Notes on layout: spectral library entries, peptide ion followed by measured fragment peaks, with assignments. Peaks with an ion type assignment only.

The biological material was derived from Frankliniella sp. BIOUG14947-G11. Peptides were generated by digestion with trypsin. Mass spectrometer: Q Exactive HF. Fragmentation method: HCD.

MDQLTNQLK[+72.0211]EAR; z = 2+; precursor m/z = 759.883
175.119 = 141 y1,
244.092 = 118 internal DQ,
246.155 = 157 y2,
247.075 = 72 b2,
347.137 = 78 a3,
375.133 = 545 b3,
375.198 = 193 y3,
460.222 = 86 a4,
488.217 = 110 b4,
571.253 = 54 b5-H2O,
575.314 = 301 y4,
627.842 = 174 y10-H2O++,
688.394 = 244 y5,
816.449 = 172 y6,
930.499 = 523 y7,
1014.525 = 89 y8-NH3,
1031.545 = 999 y8,
1144.626 = 464 y9,
1387.708 = 96 y11
Estimated confidence: 90%

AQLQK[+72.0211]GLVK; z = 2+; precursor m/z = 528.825
129.102 = 199 y1-H2O,
130.087 = 96 y1-NH3,
147.113 = 244 y1,
183.076 = 357 b2-NH3,
200.103 = 978 b2,
246.181 = 124 y2,
416.285 = 138 y4,
616.403 = 254 y5,
727.433 = 138 y6-NH3,
744.460 = 256 y6,
857.545 = 999 y7,
968.576 = 107 y8-NH3
Estimated confidence: 90%

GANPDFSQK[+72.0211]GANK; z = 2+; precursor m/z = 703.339
129.066 = 189 b2,
129.103 = 128 y1-H2O,
147.112 = 64 y1,
213.087 = 159 internal PD,
243.109 = 197 b3,
244.129 = 58 y2-NH3,
261.156 = 80 y2,
327.130 = 42 internal NPD,
329.179 = 44 internal QK[+72.0211],
332.193 = 55 y3,
389.214 = 206 y4,
438.163 = 51 b5-NH3,
573.282 = 91 y10-H2O++,
575.246 = 50 internal PDFSQ,
582.287 = 999 y10++,
589.328 = 145 y5,
630.797 = 114 y11-NH3++,
639.308 = 87 y11++,
694.822 = 85 prec-NH3++,
717.386 = 95 y6,
804.420 = 330 y7,
951.488 = 357 y8,
1017.455 = 54 b9,
1066.514 = 249 y9,
1145.554 = 49 y10-H2O,
1163.565 = 770 y10
Estimated confidence: 90%

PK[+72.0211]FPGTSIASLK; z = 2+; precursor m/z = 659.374
129.102 = 57 y1-H2O,
130.086 = 42 y1-NH3,
147.112 = 57 y1,
256.130 = 20 internal PGT,
260.196 = 44 y2,
270.181 = 371 a2,
298.176 = 791 b2,
320.196 = 57 internal K[+72.0211]F-CO,
347.228 = 86 y3,
348.192 = 36 internal K[+72.0211]F,
417.248 = 48 a3,
418.265 = 64 y4,
437.254 = 27 y9++,
441.740 = 35 b8-H2O++,
445.244 = 436 b3,
486.261 = 28 b9++,
510.788 = 20 y10++,
527.281 = 28 internal PGTSIA,
650.366 = 27 prec-H2O++,
719.426 = 17 y7,
769.388 = 26 b7-H2O,
776.450 = 58 y8,
787.397 = 65 b7,
855.490 = 41 y9-H2O,
873.502 = 999 y9,
971.523 = 26 b9,
1002.563 = 37 y10-H2O,
1020.570 = 713 y10,
1040.537 = 21 b10-H2O,
1058.548 = 24 b10,
1220.686 = 60 y11
Estimated confidence: 90%